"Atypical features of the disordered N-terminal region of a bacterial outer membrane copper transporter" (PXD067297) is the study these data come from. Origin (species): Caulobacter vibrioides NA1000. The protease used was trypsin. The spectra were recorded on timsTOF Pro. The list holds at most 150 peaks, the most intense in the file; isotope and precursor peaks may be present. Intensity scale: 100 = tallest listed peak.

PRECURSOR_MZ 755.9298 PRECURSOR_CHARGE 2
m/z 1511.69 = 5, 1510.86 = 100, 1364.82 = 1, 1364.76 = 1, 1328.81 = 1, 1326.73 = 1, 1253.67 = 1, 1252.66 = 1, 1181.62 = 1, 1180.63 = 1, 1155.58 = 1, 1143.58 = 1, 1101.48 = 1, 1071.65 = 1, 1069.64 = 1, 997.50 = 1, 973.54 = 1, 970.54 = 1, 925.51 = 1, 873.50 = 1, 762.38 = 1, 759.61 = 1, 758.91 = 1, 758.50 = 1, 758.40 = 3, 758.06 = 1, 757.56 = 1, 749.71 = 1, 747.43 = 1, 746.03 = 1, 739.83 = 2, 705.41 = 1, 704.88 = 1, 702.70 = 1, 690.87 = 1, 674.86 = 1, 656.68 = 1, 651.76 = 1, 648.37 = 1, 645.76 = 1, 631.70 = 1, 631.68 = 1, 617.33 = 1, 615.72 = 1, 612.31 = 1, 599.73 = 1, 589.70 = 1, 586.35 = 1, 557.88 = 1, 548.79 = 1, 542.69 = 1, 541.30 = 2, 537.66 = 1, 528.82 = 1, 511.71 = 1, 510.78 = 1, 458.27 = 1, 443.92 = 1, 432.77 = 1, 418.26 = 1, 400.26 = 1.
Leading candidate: IAAGEVVERPASAIK
Chance of being right: 60%
Measured neutral mass: 1509.845 Da
Identified fragments: 400.26 -> y4-18, 418.26 -> y4, 541.30 -> b6, 586.35 -> y6, 617.33 -> b13-18^2+, 690.87 -> y14-17^2+, 925.51 -> b9, 1069.64 -> y10, 1180.63 -> b12, 1326.73 -> y13, 1364.76 -> b14, 1510.86 -> prec